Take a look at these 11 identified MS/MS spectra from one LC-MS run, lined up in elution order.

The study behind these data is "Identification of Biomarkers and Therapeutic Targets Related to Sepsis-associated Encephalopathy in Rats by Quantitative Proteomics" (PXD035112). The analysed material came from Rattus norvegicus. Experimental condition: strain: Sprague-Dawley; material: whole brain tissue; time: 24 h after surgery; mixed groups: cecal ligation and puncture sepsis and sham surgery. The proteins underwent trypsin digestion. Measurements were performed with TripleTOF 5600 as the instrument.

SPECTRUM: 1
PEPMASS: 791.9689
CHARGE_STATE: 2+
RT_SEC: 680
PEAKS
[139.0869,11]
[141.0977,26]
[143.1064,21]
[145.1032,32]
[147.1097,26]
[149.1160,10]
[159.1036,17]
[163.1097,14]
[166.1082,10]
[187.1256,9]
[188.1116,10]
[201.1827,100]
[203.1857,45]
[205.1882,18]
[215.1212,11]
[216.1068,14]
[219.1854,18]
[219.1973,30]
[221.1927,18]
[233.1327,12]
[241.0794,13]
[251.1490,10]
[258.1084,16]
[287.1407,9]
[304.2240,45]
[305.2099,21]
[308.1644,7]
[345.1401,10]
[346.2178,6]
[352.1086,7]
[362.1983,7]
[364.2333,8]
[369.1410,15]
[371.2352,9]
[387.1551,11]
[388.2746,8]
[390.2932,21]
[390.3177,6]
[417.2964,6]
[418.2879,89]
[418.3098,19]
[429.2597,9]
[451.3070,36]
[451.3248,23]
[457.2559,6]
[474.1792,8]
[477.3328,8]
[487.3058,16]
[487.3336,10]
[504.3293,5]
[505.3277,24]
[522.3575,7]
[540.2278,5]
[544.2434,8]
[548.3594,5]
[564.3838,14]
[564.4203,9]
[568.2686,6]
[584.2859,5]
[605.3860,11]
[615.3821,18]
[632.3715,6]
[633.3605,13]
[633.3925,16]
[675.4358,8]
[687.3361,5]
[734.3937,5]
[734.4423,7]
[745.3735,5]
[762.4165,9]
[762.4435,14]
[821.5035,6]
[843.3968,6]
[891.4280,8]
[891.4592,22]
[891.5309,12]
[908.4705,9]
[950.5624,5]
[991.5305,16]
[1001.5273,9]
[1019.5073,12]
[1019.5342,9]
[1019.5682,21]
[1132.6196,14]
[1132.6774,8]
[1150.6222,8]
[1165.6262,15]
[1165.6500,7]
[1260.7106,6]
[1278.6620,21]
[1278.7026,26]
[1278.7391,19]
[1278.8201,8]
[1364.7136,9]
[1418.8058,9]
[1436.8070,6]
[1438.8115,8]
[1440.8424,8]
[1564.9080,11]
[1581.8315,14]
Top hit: (+304.21)-LSQEEQLK(+304.21)
Match confidence: fairly confident, 90%
Calculated mass: 1581.9187 Da
Intensity explained: 14%
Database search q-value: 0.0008
Residues whose order the peaks leave open: none
Assignments:
| m/z | ion |
|---|---|
| 451.3248 | y1 |
| 477.3328 | a2 |
| 505.3277 | b2 |
| 605.3860 | a3 |
| 615.3821 | b3-H2O |
| 633.3925 | b3 |
| 675.4358 | y3-NH3 |
| 762.4165 | b4 |
| 821.5035 | y4 |
| 891.4592 | b5 |
| 950.5624 | y5 |
| 1001.5273 | b6-H2O |
| 1019.5342 | b6 |
| 1132.6196 | b7 |
| 1165.6262 | y7 |

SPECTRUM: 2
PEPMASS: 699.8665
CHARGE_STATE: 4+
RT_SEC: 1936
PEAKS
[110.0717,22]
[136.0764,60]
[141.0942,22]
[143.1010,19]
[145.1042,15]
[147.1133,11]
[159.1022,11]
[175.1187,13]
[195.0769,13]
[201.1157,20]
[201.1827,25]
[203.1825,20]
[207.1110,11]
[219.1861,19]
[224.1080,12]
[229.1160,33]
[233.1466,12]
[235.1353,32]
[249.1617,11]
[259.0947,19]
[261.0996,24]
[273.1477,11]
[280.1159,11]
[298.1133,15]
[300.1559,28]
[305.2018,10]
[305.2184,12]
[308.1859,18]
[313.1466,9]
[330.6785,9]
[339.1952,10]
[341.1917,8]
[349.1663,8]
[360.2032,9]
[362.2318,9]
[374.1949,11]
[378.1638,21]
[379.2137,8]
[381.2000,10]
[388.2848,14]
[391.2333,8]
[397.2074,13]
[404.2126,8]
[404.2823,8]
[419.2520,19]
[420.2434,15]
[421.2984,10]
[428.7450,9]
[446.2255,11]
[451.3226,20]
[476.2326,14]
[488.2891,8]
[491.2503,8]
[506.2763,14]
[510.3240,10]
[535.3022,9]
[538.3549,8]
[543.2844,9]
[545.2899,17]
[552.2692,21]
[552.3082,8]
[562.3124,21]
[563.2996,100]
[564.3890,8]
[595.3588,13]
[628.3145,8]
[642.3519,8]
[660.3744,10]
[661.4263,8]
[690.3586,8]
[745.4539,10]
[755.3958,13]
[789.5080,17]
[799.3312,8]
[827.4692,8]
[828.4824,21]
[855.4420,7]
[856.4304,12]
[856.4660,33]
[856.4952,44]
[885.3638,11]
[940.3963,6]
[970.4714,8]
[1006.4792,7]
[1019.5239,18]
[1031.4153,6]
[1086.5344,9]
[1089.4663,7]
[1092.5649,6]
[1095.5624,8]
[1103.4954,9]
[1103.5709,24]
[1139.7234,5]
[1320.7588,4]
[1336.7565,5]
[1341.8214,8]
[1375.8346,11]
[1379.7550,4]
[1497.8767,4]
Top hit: (+304.21)-GGSGPPVYVDLAYIPNHC(+57.02)SGK(+304.21)
Match confidence: fairly confident, 90%
Calculated mass: 2795.4526 Da
Intensity explained: 30%
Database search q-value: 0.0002
Residues whose order the peaks leave open: S3-G4, P6-V7, Y8-A12, Y13-I14, P15-H17, C18-G20
Assignments:
| m/z | ion |
|---|---|
| 110.0717 | Imm-H |
| 136.0764 | Imm-Y |
| 300.1559 | int. DLA |
| 349.1663 | int. PNH |
| 362.2318 | b1 |
| 419.2520 | b2 |
| 451.3226 | y1 |
| 491.2503 | int. YVDL |
| 543.2844 | y7-H2O^2+ |
| 545.2899 | b4-H2O |
| 563.2996 | b4 |
| 642.3519 | b5-H2O |
| 660.3744 | b5 |
| 690.3586 | y9^2+ |
| 755.3958 | y4 |
| 856.4952 | b7 |
| 1086.5344 | y7-NH3 |
| 1092.5649 | b18-H2O^2+ |
| 1103.5709 | y7 |

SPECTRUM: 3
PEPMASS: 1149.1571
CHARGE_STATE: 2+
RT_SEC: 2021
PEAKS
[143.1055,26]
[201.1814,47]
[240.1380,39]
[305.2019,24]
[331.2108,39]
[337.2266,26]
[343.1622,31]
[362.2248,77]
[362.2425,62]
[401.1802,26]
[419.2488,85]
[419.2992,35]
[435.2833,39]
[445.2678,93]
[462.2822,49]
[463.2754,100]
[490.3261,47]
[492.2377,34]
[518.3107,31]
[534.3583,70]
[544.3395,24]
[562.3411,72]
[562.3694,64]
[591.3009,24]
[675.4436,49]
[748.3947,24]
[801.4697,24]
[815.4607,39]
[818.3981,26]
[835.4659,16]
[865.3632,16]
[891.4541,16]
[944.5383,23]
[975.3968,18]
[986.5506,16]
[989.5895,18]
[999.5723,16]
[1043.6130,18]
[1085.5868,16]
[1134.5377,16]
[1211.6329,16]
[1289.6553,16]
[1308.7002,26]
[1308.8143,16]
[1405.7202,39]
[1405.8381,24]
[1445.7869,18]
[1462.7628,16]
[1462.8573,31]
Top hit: (+304.21)-GTVLC(+57.02)GPPPAVENASLVGVR
Match confidence: fairly confident, 90%
Calculated mass: 2296.2516 Da
Intensity explained: 40%
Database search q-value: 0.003
Residues whose order the peaks leave open: G6-P7, P8-E12, N13-V17, G18-R20
Assignments:
| m/z | ion |
|---|---|
| 331.2108 | y3 |
| 362.2248 | b1 |
| 435.2833 | a2 |
| 445.2678 | b2-H2O |
| 463.2754 | b2 |
| 534.3583 | a3 |
| 544.3395 | b3-H2O |
| 562.3411 | b3 |
| 675.4436 | b4 |
| 815.4607 | y8 |
| 835.4659 | b5 |
| 1308.7002 | y13 |
| 1445.7869 | y15-NH3 |
| 1462.7628 | y15 |

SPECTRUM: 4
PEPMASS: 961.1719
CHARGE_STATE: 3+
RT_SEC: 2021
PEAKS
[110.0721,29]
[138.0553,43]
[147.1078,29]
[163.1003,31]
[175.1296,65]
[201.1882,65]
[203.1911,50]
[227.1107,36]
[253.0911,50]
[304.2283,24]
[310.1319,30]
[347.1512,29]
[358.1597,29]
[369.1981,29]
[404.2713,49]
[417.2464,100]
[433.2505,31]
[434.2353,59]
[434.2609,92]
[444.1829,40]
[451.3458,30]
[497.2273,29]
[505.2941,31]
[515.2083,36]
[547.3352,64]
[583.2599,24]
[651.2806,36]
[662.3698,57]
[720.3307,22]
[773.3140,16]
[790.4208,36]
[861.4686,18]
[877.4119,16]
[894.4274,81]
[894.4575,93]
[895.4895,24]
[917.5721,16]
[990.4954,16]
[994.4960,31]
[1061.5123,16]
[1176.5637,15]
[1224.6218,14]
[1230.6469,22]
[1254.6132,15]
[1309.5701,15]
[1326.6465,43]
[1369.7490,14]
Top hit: (+304.21)-EIDQEAAVEVSQLRDPQHDLER
Match confidence: fairly confident, 90%
Calculated mass: 2880.4520 Da
Intensity explained: 34%
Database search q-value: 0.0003
Residues whose order the peaks leave open: E5-A6, A7-D15, P16-D19, L20-R22
Assignments:
| m/z | ion |
|---|---|
| 110.0721 | Imm-H |
| 358.1597 | int. DLE |
| 417.2464 | y3 |
| 434.2609 | b1 |
| 547.3352 | b2 |
| 662.3698 | b3 |
| 720.3307 | int. PQHDLE |
| 790.4208 | b4 |
| 877.4119 | y7-NH3 |
| 894.4575 | y7 |
| 990.4954 | b6 |
| 994.4960 | b15^2+ |
| 1224.6218 | y21^2+ |

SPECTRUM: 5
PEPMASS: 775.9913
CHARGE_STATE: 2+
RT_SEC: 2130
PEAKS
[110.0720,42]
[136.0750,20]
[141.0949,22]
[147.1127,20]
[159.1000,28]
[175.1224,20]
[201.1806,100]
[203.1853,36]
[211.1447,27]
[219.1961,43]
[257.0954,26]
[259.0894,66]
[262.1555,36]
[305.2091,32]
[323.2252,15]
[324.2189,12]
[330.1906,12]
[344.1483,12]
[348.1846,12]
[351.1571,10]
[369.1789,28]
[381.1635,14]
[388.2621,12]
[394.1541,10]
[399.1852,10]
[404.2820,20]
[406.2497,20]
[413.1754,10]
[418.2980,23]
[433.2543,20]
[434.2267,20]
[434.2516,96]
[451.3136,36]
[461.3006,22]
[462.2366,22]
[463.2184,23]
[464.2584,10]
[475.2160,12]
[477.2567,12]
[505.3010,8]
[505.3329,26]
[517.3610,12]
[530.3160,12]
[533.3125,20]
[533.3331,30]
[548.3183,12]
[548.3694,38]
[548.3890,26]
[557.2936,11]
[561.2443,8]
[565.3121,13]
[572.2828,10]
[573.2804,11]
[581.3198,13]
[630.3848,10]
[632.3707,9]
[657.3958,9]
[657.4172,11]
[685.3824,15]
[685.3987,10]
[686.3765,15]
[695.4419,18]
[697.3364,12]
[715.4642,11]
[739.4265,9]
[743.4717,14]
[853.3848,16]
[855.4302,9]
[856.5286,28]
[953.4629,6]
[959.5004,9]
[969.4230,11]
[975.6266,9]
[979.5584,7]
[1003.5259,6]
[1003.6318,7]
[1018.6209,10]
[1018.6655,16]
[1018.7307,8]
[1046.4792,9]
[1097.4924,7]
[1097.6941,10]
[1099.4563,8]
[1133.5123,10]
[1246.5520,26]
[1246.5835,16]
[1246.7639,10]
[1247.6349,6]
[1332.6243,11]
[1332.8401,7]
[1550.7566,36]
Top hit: (+304.21)-EVPLIFPK(+304.21)
Match confidence: confident, 99%
Calculated mass: 1549.9693 Da
Intensity explained: 21%
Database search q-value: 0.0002
Residues whose order the peaks leave open: none
Assignments:
| m/z | ion |
|---|---|
| 434.2516 | b1 |
| 451.3136 | y1 |
| 461.3006 | y5^2+ |
| 505.3329 | a2 |
| 533.3331 | b2 |
| 548.3694 | y2 |
| 630.3848 | b3 |
| 695.4419 | y3 |
| 715.4642 | a4 |
| 743.4717 | b4 |
| 856.5286 | b5 |
| 975.6266 | a6 |
| 1003.6318 | b6 |
| 1018.6655 | y6 |

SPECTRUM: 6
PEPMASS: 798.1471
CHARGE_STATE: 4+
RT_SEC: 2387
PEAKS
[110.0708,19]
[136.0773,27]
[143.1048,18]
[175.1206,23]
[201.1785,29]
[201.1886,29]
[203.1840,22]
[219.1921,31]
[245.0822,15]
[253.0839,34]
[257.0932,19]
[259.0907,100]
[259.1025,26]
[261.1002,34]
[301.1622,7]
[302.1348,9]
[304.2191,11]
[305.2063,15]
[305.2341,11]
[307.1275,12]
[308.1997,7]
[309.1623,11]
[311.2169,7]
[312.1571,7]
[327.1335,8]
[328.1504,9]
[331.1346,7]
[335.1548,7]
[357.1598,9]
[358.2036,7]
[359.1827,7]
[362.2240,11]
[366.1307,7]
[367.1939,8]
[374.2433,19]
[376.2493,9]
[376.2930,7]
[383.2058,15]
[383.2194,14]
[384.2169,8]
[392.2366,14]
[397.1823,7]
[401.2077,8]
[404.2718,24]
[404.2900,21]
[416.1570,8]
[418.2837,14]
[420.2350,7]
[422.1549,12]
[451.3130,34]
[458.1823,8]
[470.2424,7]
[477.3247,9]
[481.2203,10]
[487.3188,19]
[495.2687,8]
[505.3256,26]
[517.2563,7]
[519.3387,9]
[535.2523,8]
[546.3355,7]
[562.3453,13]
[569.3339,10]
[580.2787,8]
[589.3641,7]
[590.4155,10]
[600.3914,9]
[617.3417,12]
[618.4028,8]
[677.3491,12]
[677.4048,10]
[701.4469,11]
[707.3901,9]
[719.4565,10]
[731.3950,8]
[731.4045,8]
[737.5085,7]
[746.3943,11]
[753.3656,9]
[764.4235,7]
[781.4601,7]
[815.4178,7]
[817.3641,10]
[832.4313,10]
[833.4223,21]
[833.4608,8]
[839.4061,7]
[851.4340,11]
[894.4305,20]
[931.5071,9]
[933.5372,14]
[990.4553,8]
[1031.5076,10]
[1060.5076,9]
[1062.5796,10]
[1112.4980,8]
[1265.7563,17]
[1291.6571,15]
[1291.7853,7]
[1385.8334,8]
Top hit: (+304.21)-VTITVDEYSSNPTQAFTHYNINQSR
Match confidence: fairly confident, 90%
Calculated mass: 3188.5681 Da
Intensity explained: 20%
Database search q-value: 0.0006
Residues whose order the peaks leave open: V5-D6, Y8-T17, Y19-N20, I21-S24
Assignments:
| m/z | ion |
|---|---|
| 110.0708 | Imm-H |
| 136.0773 | Imm-Y |
| 175.1206 | y1 |
| 376.2930 | a1 |
| 404.2718 | b1 |
| 477.3247 | a2 |
| 487.3188 | b2-H2O |
| 505.3256 | b2 |
| 590.4155 | a3 |
| 600.3914 | b3-H2O |
| 617.3417 | y5 |
| 618.4028 | b3 |
| 701.4469 | b4-H2O |
| 719.4565 | b4 |
| 894.4305 | y7 |
| 933.5372 | b6 |
| 1031.5076 | y8 |
| 1062.5796 | b7 |

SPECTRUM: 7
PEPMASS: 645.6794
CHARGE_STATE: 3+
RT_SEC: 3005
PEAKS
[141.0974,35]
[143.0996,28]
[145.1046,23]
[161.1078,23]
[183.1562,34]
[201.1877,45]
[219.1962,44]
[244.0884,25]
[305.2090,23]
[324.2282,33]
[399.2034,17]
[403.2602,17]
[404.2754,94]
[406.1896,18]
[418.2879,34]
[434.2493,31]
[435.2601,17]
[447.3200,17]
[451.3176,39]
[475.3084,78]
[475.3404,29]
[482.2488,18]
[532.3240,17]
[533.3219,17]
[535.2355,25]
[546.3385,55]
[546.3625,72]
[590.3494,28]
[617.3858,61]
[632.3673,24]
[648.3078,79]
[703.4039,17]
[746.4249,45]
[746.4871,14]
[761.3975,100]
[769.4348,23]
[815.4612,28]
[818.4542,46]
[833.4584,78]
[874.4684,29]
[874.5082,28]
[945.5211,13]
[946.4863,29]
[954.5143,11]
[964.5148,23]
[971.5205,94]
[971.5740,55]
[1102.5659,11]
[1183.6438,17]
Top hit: (+304.21)-VAAAESMPLLLEC(+57.02)AR
Match confidence: confident, 99%
Calculated mass: 1934.0272 Da
Intensity explained: 54%
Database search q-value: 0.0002
Residues whose order the peaks leave open: C13-R15
Assignments:
| m/z | ion |
|---|---|
| 305.2090 | intact tag |
| 324.2282 | int. PLL |
| 404.2754 | b1 |
| 406.1896 | y3 |
| 447.3200 | a2 |
| 475.3084 | b2 |
| 535.2355 | y4 |
| 546.3625 | b3 |
| 617.3858 | b4 |
| 648.3078 | y5 |
| 746.4249 | b5 |
| 761.3975 | y6 |
| 815.4612 | b6-H2O |
| 833.4584 | b6 |
| 874.4684 | y7 |
| 946.4863 | b7-H2O |
| 954.5143 | y8-NH3 |
| 964.5148 | b7 |
| 971.5205 | y8 |
| 1102.5659 | y9 |

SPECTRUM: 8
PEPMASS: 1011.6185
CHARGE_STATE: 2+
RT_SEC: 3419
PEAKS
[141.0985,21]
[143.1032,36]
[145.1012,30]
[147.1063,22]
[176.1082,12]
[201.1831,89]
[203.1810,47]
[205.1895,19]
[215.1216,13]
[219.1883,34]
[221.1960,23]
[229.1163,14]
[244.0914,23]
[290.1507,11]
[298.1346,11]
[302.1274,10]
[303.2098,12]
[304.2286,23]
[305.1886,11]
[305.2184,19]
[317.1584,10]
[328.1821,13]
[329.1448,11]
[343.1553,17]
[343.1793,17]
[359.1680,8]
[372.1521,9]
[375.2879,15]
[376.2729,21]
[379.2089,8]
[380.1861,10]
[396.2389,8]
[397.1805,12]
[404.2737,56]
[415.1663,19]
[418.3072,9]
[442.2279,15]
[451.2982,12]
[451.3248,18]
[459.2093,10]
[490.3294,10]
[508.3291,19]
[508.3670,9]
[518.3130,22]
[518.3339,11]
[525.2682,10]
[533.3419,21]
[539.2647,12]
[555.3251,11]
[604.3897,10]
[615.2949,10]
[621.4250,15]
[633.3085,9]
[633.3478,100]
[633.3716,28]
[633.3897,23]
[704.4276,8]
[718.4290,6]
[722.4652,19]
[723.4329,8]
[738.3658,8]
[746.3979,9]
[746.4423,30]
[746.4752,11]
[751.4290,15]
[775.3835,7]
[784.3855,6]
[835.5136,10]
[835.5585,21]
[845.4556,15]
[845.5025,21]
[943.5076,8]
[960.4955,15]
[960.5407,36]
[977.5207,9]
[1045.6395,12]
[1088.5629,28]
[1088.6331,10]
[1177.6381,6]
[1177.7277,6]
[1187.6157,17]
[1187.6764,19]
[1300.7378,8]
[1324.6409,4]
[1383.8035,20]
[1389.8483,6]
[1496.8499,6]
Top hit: (+304.21)-VNDIVDQVITIGK(+304.21)
Match confidence: confident, 99%
Calculated mass: 2021.1982 Da
Intensity explained: 30%
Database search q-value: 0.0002
Residues whose order the peaks leave open: Q7-V8, I11-G12
Assignments:
| m/z | ion |
|---|---|
| 404.2737 | b1 |
| 442.2279 | int. NDIV |
| 451.3248 | y1 |
| 490.3294 | a2 |
| 518.3339 | b2 |
| 604.3897 | y3-NH3 |
| 621.4250 | y3 |
| 633.3478 | b3 |
| 722.4652 | y4 |
| 746.4423 | b4 |
| 835.5585 | y5 |
| 845.5025 | b5 |
| 943.5076 | b6-NH3 |
| 960.5407 | b6 |
| 1045.6395 | y7-NH3 |
| 1177.7277 | y8 |
| 1187.6764 | b8 |
| 1300.7378 | b9 |
| 1383.8035 | b10-H2O |
| 1389.8483 | y10 |
| 1496.8499 | b11-H2O |

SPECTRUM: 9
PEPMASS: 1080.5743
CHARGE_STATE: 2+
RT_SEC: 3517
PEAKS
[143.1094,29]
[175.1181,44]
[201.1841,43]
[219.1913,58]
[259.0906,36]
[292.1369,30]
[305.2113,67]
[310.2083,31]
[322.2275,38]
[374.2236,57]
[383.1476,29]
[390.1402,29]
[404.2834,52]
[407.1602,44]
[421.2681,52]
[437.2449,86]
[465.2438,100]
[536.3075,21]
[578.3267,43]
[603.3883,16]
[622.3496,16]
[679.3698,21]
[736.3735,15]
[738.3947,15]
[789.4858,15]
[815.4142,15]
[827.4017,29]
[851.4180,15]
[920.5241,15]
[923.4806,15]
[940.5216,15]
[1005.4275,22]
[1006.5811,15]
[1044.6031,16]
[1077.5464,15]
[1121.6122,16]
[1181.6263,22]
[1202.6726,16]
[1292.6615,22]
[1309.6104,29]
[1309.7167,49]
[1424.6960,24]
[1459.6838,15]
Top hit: (+304.21)-C(+57.02)ITGDQLGALYQDFVR
Match confidence: confident, 99%
Calculated mass: 2159.0988 Da
Intensity explained: 35%
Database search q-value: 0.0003
Residues whose order the peaks leave open: L7-L10, Y11-V15
Assignments:
| m/z | ion |
|---|---|
| 175.1181 | y1 |
| 305.2113 | intact tag |
| 437.2449 | a1 |
| 465.2438 | b1 |
| 578.3267 | b2 |
| 679.3698 | b3 |
| 827.4017 | y6 |
| 851.4180 | b5 |
| 1181.6263 | y10 |
| 1292.6615 | y11-NH3 |
| 1424.6960 | y12 |

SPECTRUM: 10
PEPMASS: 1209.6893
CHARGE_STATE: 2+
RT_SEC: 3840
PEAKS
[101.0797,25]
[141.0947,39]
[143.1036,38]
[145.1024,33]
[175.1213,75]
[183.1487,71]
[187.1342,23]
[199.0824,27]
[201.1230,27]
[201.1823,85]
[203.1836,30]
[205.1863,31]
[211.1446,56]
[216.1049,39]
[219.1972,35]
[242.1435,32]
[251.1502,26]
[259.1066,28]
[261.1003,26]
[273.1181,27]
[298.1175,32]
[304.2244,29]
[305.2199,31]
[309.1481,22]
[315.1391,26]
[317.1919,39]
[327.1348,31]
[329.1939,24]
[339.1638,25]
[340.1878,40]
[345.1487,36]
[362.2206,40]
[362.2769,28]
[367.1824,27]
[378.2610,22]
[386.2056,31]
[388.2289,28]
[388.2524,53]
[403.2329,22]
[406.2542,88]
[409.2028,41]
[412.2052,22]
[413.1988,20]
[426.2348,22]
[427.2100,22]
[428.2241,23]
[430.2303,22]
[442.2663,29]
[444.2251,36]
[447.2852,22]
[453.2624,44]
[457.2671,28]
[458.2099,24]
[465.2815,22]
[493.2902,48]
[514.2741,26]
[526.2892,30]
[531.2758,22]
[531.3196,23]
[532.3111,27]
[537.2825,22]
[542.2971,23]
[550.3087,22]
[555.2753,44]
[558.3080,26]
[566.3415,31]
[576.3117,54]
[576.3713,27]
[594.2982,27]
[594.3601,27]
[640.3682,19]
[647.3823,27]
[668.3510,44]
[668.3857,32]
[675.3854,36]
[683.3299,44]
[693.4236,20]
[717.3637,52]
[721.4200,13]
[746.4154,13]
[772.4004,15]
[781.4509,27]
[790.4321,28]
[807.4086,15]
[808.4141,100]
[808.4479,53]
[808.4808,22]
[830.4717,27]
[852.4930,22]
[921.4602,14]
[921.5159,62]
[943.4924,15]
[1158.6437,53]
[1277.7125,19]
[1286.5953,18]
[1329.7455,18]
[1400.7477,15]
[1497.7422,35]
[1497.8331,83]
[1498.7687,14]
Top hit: (+304.21)-TSTVDLPIESQLLWQLDR
Match confidence: confident, 99%
Calculated mass: 2417.3109 Da
Intensity explained: 26%
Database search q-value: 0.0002
Residues whose order the peaks leave open: T3-D5, I8-E9, S10-L13, W14-Q15, L16-D17
Assignments:
| m/z | ion |
|---|---|
| 175.1213 | y1 |
| 273.1181 | y2-NH3 |
| 340.1878 | int. PIE |
| 378.2610 | a1 |
| 386.2056 | y3-NH3 |
| 403.2329 | y3 |
| 406.2542 | b1 |
| 442.2663 | int. SQLL |
| 493.2902 | b2 |
| 555.2753 | int. PIESQ |
| 566.3415 | a3 |
| 675.3854 | b4-H2O |
| 717.3637 | y5 |
| 790.4321 | b5-H2O |
| 808.4479 | b5 |
| 921.5159 | b6 |
| 1158.6437 | y9 |
| 1329.7455 | b10-H2O |
| 1400.7477 | y11 |
| 1497.8331 | y12 |

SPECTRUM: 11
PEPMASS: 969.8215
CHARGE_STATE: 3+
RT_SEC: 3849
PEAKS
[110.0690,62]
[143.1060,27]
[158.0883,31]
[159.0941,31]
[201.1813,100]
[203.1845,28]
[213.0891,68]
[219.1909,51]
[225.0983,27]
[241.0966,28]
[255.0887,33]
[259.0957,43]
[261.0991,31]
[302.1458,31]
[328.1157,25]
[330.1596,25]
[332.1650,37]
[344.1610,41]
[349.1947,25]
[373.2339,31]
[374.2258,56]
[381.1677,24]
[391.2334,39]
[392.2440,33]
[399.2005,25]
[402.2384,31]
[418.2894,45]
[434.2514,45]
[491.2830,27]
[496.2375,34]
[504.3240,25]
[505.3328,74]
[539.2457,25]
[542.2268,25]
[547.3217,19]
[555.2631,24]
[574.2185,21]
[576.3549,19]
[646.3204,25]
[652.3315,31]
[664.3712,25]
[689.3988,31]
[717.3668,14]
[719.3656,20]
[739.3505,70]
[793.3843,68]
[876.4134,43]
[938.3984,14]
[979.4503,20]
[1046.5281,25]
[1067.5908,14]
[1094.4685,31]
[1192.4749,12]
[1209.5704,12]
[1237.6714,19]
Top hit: (+304.21)-SLPSLEDIDPDVLDSMHSLGC(+57.02)FR
Match confidence: fairly confident, 90%
Calculated mass: 2906.4097 Da
Intensity explained: 22%
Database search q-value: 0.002
Residues whose order the peaks leave open: P3-D14, S15-M16, G20-R23
Assignments:
| m/z | ion |
|---|---|
| 110.0690 | Imm-H |
| 328.1157 | int. DPD |
| 392.2440 | b1 |
| 505.3328 | b2 |
| 539.2457 | y4 |
| 652.3315 | y5 |
| 739.3505 | y6 |
| 876.4134 | y7 |
| 1094.4685 | y9 |
| 1192.4749 | y10-NH3 |